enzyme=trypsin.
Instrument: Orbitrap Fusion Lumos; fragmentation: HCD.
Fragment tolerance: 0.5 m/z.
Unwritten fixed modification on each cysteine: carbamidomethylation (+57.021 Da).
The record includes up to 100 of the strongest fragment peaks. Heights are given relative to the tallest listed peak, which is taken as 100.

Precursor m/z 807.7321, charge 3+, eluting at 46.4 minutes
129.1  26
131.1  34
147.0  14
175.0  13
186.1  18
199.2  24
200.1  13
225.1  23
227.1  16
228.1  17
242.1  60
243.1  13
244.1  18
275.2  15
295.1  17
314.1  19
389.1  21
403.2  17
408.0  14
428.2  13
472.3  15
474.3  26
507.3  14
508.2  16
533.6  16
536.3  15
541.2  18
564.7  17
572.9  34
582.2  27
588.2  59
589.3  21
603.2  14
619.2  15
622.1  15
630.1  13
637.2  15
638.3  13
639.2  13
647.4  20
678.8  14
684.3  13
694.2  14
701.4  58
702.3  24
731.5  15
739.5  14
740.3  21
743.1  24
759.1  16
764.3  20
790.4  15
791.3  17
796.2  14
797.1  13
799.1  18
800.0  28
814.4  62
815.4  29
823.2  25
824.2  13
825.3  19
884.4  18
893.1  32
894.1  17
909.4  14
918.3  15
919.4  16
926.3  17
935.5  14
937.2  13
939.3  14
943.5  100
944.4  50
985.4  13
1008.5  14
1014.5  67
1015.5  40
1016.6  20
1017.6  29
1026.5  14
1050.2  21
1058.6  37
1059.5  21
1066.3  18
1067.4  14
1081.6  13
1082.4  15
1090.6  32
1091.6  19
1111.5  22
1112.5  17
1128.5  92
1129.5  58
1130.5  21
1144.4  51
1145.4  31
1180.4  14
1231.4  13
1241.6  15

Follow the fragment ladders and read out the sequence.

For precursor m/z 807.7321 and charge 3+: neutral mass 2420.174 Da.

y series (read from the C-terminus; start 19.018, water plus a proton):
y1 147.0: +128.0 = K/Q
y2 275.2: +128.2 = K/Q
y3 403.2: +128.0 = K/Q
y4 474.3: +71.1 = A
y5 588.2: +113.9 = N
y6 701.4: +113.2 = L/I
y7 814.4: +113.0 = L/I
y8 943.5: +129.1 = E
y9 1014.5: +71.0 = A
y10 1128.5: +114.0 = N
y11 1241.6: +113.1 = L/I
Subtract the last y ion from the whole peptide (MH+): 1179.6 = a gap, left open

Take a proton (1.007) as the start and read the b series from the N-terminus:
b2 242.1: +241.1 = a gap, perhaps K/Q + L/I
b3 389.1: +147.0 = perhaps F, or M(+15.99)
b5 637.2: +248.1 = a gap, perhaps F + T, or M(+15.99) + T
b6 694.2: +57.0 = G
b7 823.2: +129.0 = E
b8 937.2: +114.0 = N
b9 1066.3: +129.1 = E
b10 1180.4: +114.1 = N

Result: [241.1][147.0][248.1]GENENLNAELLNA(K/Q)(K/Q)(K/Q), incomplete where a mass is shown. Each L may be isoleucine.

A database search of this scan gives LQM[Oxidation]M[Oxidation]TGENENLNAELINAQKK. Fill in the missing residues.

LQ weighs 241.143, for the gap of 241.1.
M[Oxidation] weighs 147.035, for the gap of 147.0.
M[Oxidation]T weighs 248.083, for the gap of 248.1.
Calculated mass 2420.168 Da; observed 2420.174 Da.

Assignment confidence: confident, 99%
Peak annotations: 147.0: y(1), 275.2: y(2), 403.2: y(3), 474.3: y(4), 588.2: y(5), 701.4: y(6), 814.4: y(7), 943.5: y(8), 472.3: y(8)++, 1014.5: y(9), 1128.5: y(10), 564.7: y(10)++, 1241.6: y(11), 743.1: y(13)++, 800.0: y(14)++, 893.1: y(16)++, 1090.6: y(19)++, 242.1: b(2), 389.1: b(3), 637.2: b(5), 694.2: b(6), 823.2: b(7), 937.2: b(8), 1066.3: b(9), 1180.4: b(10), 647.4: b(11)++, 684.3: y(6)-NH3, 225.1: b(2)-NH3, 508.2: a(4) or y(9)++, 589.3: y(5) iso1, 702.3: y(6) iso1, 815.4: y(7) iso1, 824.2: b(7) iso1, 944.4: y(8) iso1, 1015.5: y(9) iso1, 1067.4: b(9) iso1, 1129.5: y(10) iso1